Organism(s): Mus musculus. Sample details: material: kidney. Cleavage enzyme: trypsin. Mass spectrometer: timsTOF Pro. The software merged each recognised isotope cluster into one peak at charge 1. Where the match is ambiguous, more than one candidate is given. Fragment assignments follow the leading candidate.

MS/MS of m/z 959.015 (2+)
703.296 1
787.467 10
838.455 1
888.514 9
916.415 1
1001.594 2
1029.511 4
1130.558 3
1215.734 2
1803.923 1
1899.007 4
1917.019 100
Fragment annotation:
1917.019 parent
787.467 y7
888.514 y8
1029.511 b9
1130.558 b10
1001.594 y9
1215.734 y10
916.415 b8
1803.923 y16
Match: IEGEDSAK[hydroxyisobutyryl]LTPIGYIPK
Chance of being right: 40%
Close rivals: anything else (60%)